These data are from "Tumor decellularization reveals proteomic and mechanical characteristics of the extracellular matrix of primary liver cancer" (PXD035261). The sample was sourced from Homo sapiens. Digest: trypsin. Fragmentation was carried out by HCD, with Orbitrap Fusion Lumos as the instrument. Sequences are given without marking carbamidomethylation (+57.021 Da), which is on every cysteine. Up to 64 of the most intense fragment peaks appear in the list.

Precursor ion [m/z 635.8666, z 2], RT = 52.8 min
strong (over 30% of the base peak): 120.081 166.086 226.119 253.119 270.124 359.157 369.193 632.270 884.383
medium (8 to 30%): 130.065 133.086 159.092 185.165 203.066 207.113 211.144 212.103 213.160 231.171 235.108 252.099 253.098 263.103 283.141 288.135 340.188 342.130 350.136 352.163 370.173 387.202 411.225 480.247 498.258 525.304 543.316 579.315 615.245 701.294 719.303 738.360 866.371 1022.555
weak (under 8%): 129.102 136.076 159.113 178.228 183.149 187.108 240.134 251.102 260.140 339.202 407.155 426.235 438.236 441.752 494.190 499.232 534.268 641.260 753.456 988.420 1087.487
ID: VLGSSVPLEASVL (confidence 85%)
Chemical formula: C57H99N13O19; Error: +0.5 ppm; Bonds covered: 4 of 12; Protein match: Basement membrane-specific heparan sulfate proteoglycan core protein (HSPG2, P98160); Protein's organism: Homo sapiens; Observed mass: 1269.719 Da; Cleavage: one end was not made by the enzyme
Fragment matches: 231.171 = y2; 213.160 = b2; 543.316 = b6; 753.456 = b8; 339.202 = b4-H2O; 426.235 = b5-H2O; 525.304 = b6-H2O; 1022.555 = b11-H2O; 185.165 = a2